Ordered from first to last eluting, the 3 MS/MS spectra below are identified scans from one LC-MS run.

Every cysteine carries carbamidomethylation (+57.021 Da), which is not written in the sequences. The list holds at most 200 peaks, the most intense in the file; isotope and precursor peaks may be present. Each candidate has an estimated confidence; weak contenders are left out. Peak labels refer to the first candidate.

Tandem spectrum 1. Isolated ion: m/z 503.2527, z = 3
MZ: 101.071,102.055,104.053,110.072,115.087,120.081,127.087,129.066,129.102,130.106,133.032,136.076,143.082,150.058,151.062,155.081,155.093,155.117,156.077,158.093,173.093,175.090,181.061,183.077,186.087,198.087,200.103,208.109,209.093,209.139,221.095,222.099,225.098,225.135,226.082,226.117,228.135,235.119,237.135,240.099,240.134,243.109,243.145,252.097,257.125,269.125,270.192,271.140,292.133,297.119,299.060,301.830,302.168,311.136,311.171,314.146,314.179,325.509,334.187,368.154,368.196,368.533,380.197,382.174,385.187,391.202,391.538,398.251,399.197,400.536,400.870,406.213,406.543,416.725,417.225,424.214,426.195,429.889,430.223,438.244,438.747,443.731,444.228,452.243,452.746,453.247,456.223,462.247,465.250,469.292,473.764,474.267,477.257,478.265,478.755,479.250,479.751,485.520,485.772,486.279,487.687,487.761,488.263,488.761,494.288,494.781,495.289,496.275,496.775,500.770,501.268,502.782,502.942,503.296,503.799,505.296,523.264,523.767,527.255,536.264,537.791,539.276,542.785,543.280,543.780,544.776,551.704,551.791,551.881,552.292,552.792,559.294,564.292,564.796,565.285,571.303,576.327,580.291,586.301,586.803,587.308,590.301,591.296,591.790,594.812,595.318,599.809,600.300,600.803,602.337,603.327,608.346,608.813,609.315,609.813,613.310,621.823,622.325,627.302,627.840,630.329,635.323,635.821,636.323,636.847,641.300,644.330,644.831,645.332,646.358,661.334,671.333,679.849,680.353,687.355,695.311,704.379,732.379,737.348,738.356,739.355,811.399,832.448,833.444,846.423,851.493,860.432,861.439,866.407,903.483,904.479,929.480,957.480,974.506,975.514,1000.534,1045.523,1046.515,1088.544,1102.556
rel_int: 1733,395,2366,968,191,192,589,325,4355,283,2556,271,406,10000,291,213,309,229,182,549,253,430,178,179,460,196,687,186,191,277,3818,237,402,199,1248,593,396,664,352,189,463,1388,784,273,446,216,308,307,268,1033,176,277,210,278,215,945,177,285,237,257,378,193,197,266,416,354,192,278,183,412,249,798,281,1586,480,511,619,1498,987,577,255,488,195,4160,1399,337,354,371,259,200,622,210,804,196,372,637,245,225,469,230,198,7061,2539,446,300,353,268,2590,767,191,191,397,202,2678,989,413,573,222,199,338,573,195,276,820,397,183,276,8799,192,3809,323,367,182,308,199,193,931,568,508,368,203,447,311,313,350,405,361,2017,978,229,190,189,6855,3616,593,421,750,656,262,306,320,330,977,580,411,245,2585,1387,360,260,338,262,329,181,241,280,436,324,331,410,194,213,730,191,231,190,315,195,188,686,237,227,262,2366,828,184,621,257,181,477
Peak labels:
101.071: imm(Q)
104.053: imm(M)
110.072: imm(H)
115.087: AA-CO internal
143.082: AA internal
150.058: y1
151.062: y1 13C
158.093: NA-CO internal
186.087: NA internal
200.103: QA internal
209.139: HV-CO internal
221.095: y2
222.099: y2 13C
225.135: b2-H2O
226.117: b2-NH3
228.135: VQ internal
235.119: PH internal
237.135: HV internal
243.109: QN internal
243.145: b2
257.125: QQ internal
271.140: QAA internal
292.133: y3
314.146: AQN internal
334.187: PHV internal
399.197: QQAA internal
416.725: b7++
417.225: b7++ 13C
443.731: b8-NH3++
452.243: b8++
452.746: b8++ 13C
453.247: b8++ 13C2
462.247: PHVQ internal
477.257: b4
478.755: b9-H2O++
479.250: b9-NH3++
479.751: b9-NH3++ 13C
487.761: b9++
488.263: b9++ 13C
488.761: b9++ 13C2
542.785: b10-H2O++
543.280: b10-NH3++
543.780: b10-NH3++ 13C
551.791: b10++
552.292: b10++ 13C
552.792: b10++ 13C2
559.294: b5-NH3
576.327: b5
590.301: PHVQQ internal
599.809: b11-H2O++
600.300: b11-NH3++
600.803: b11-NH3++ 13C
608.813: b11++
609.315: b11++ 13C
609.813: b11++ 13C2
635.323: b12-H2O++
635.821: b12-NH3++
636.323: b12-NH3++ 13C
644.330: b12++
644.831: b12++ 13C
645.332: b12++ 13C2
671.333: b13-NH3++
679.849: b13++
680.353: b13++ 13C
687.355: b6-NH3
704.379: b6
832.448: b7
833.444: b7 13C
903.483: b8
904.479: b8 13C
Sequence: KNPHVQQAAQNAAM, 0.99
Matched intensity: 61%
Cleavages seen: 11 of 13
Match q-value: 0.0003
Species: Homo sapiens

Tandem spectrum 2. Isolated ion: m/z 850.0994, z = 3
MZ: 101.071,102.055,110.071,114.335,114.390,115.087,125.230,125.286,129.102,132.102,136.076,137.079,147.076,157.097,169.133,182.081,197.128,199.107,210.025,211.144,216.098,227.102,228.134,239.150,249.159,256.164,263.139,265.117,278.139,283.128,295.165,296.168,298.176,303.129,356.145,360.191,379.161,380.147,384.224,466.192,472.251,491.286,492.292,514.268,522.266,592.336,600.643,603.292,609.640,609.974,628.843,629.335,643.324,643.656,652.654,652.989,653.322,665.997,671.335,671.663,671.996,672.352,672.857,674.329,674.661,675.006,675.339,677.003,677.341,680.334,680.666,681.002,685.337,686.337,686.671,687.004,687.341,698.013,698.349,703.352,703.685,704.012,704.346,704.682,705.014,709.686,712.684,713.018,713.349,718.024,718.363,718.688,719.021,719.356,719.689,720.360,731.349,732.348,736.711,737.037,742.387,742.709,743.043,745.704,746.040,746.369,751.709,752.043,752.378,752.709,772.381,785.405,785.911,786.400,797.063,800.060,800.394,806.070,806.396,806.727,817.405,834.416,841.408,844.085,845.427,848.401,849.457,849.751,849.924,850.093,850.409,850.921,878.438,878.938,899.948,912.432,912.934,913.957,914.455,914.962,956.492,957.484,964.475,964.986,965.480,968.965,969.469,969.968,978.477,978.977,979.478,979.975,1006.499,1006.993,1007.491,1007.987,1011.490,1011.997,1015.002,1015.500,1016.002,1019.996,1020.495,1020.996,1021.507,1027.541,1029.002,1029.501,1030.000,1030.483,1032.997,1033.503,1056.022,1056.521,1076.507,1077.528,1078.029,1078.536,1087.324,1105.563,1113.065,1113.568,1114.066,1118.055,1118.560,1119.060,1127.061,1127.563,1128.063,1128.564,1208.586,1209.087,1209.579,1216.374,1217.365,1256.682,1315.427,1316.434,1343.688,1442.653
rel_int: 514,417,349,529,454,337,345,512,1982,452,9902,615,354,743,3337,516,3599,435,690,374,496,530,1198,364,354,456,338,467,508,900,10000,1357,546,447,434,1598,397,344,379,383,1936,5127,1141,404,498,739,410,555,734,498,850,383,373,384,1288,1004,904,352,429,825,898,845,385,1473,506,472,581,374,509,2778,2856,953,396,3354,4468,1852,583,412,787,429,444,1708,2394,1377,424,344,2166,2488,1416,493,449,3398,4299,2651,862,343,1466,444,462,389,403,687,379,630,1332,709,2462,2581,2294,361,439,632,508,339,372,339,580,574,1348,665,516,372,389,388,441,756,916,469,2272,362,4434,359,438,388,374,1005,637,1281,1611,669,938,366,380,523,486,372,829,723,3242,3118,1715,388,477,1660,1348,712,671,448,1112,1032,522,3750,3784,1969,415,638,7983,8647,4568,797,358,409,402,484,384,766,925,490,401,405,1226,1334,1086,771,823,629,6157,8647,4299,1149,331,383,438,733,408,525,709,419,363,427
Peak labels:
102.055: imm(E)
132.102: y1
136.076: imm(Y)
137.079: imm(Y) 13C
169.133: PV-CO internal
197.128: PV internal
199.107: TP internal
227.102: PE internal
239.150: b2-NH3
263.139: VY internal
295.165: y2
296.168: y2 13C
298.176: TPV internal
356.145: PEE internal
360.191: PVY internal
472.251: b4
491.286: y4
492.292: y4 13C
514.268: b10++
592.336: y5
603.292: b5
628.843: b12++
672.352: b13++
672.857: b13++ 13C
674.329: b6
675.339: b6 13C
703.352: a7
731.349: b7
732.348: b7 13C
785.405: b15++
785.911: b15++ 13C
841.408: b16-NH3++
844.085: precursor-NH3+++
878.438: b17++
878.938: b17++ 13C
913.957: b18++
914.455: b18++ 13C
914.962: b18++ 13C2
956.492: b9
969.469: b19-H2O++
969.968: b19-H2O++ 13C
978.477: y9
979.478: y9 13C
1019.996: b20-H2O++
1020.495: b20-H2O++ 13C
1020.996: b20-H2O++ 13C2
1021.507: b20-H2O++ 13C3
1027.541: b10
1029.002: b20++
1029.501: b20++ 13C
1030.000: b20++ 13C2
1077.528: b21++
1078.029: b21++ 13C
1078.536: b21++ 13C2
1118.055: b22-H2O++
1118.560: b22-H2O++ 13C
1119.060: b22-H2O++ 13C2
1127.061: b22++
1127.563: b22++ 13C
1128.063: b22++ 13C2
1128.564: b22++ 13C3
1208.586: b23++
1209.087: b23++ 13C
1209.579: b23++ 13C2
1256.682: b12
Sequence: VRTDMAGPKATKSPEEGAETPVYL picked at isotope +1, 0.99
Matched intensity: 50%
Cleavages seen: 16 of 23
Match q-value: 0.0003
Species: Homo sapiens

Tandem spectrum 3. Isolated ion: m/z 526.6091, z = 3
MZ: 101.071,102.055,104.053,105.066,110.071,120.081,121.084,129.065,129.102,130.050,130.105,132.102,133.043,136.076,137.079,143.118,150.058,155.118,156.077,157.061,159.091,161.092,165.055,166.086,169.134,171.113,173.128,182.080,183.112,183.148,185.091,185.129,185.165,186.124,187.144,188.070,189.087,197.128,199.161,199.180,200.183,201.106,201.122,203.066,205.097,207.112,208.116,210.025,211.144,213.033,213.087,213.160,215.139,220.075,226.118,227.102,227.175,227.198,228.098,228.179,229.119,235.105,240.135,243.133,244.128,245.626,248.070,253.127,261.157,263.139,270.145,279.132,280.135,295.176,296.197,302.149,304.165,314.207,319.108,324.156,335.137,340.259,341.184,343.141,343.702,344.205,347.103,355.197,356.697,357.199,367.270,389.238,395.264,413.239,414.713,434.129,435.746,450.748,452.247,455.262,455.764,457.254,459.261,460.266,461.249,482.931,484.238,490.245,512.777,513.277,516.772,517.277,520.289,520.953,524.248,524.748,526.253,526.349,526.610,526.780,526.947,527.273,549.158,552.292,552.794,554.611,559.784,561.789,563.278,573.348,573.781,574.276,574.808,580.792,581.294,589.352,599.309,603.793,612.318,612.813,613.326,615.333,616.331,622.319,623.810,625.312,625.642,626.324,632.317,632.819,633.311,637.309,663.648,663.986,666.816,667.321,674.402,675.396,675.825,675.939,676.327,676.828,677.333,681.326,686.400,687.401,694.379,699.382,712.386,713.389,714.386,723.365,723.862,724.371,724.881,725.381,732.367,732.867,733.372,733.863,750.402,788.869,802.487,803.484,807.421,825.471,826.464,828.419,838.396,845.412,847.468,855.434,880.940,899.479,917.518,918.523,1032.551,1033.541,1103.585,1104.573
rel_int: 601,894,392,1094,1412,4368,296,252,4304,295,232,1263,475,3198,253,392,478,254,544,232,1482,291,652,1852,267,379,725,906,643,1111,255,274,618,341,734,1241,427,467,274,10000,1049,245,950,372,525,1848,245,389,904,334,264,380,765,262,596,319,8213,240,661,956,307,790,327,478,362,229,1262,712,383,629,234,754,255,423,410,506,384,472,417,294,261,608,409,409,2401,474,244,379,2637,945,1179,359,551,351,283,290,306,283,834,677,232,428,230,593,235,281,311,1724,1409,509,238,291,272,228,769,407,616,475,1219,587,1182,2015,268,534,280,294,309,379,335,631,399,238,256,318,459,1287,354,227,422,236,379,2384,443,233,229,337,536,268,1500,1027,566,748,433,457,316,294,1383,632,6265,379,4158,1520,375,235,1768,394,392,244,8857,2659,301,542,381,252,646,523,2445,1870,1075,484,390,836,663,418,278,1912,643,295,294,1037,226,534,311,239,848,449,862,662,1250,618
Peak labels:
133.043: imm(C(cam))
159.091: imm(W)
199.180: a2
200.183: a2 13C
205.097: y1
227.175: b2
228.179: b2 13C
296.197: b3-H2O
304.165: y2
314.207: b3
319.108: SCA internal
347.103: CAD internal
450.748: y7-NH3++
459.261: y7++
460.266: y3
516.772: y8++
517.277: y8++ 13C
552.292: y9++
552.794: y9++ 13C
573.348: y4
666.816: y11-H2O++
667.321: y11-H2O++ 13C
674.402: y5
675.825: y11++
676.327: y11++ 13C
676.828: y11++ 13C2
677.333: y11++ 13C3
723.365: y12-H2O++
723.862: y12-H2O++ 13C
732.367: y12++
732.867: y12++ 13C
733.372: y12++ 13C2
802.487: y6
803.484: y6 13C
917.518: y7
918.523: y7 13C
1032.551: y8
1103.585: y9
Sequence: ILSCADDKTLRVW picked at isotope +1, 0.99
Matched intensity: 31%
Cleavages seen: 12 of 12
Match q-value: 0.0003
Species: Homo sapiens

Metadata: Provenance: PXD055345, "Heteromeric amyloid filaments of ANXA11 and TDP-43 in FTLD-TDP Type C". Species sampled: Homo sapiens. Sample conditions: material: prefrontal cortex, sarkosyl-insoluble filament extract; clinical group: FTLD-TDP type C; extract: sarkosyl-insoluble, chymotrypsin digest; fraction: 2. Digestion protease: chymotrypsin. The spectra come from Q Exactive Plus, and fragmentation was by HCD.